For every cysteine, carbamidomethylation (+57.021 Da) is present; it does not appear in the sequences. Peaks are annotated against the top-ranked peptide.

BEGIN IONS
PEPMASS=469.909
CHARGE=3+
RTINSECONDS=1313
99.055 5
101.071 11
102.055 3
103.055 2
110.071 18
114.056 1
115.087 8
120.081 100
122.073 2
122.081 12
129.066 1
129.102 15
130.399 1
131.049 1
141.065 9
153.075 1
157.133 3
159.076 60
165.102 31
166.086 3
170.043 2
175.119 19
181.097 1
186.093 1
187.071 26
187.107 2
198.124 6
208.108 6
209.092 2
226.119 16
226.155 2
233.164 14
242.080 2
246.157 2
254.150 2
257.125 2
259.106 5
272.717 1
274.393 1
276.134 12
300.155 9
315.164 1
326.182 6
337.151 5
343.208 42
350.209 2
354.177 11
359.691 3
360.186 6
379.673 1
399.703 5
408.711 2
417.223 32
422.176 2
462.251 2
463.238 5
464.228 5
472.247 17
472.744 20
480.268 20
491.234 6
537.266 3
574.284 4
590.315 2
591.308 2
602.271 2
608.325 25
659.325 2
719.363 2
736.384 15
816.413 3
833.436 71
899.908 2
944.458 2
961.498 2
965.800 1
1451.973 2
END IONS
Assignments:
y1 175.12
y2 246.16
y3 343.21
y4 480.27
y5 608.33
y6 736.38
y7 833.44
y7 2+ 417.22
y8 961.50
b2 187.07
b3 300.16
y3-NH3 326.18
y4-NH3 463.24
y6-NH3 719.36
y6-NH3 2+ 360.19
y7-NH3 816.41
y7-NH3 2+ 408.71
y8-NH3 2+ 472.74
a2 159.08
int(QP-CO) 198.12
int(QP) 226.12
int(QQ) 257.13
int(FQ) 276.13
int(QPQ) 354.18
int(PQQH) 491.23
int(PQQHPA) 659.33
Q immonium 101.07
H immonium 110.07
F immonium 120.08
Sequence: DALFQPQQHPAR
Confidence: 0.99
PTMs: none | Theoretical neutral mass: 1406.7055 Da | Matched intensity: 73% | Backbone bonds with an ion: 10 of 11 | Neutral mass: 1406.705 Da

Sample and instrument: The sample derives from Homo sapiens. Fragmentation was carried out by HCD.